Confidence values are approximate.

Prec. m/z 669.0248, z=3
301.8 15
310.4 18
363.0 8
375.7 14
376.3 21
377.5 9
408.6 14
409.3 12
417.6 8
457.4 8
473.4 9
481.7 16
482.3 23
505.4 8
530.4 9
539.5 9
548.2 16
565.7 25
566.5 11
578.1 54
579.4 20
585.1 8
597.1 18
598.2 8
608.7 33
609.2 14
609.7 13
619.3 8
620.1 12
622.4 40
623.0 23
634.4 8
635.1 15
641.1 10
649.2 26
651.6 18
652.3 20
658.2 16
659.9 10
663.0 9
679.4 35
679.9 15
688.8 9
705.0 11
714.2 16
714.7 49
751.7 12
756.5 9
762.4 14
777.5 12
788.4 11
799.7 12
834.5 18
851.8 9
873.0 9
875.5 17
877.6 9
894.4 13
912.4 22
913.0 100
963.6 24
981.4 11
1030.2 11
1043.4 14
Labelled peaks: 578.1 = y6 | 649.2 = y7 +A | 762.4 = y8 +I | 875.5 = y9 +L | 1043.4 = y11 +PA | 619.3 = b3 +(tmt)-ELF | 834.5 = b5 +SQ | 622.4 = b9^2 | 679.4 = b10^2 +I | 714.7 = b11^2 +A
Proposed peptide: (tmt)-ELFSQQPALIAPGGNAY [very likely, 90%]
Calculated monoisotopic mass: 2004.0519 Da | Error: +0.3 ppm | Bonds covered: 7 of 16 | From protein: Phycocyanin beta subunit (cpcB, B1X534) | Location: 58-74 | Neutral mass: 2004.053 Da | Order not fixed by the main ion series: E1-F3, S4-Q5, P7-A8, P12-Y17

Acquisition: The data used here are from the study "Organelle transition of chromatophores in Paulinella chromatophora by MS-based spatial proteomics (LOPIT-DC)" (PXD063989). Biological source: Paulinella chromatophora. Sample conditions: material: cells; channels: 10 differential centrifugation fractions plus whole cell lysate. The proteins were cleaved with trypsin. Spectra were recorded on Orbitrap Fusion Lumos using CID fragmentation. Low-resolution MS/MS; allow 0.5 m/z on fragment masses.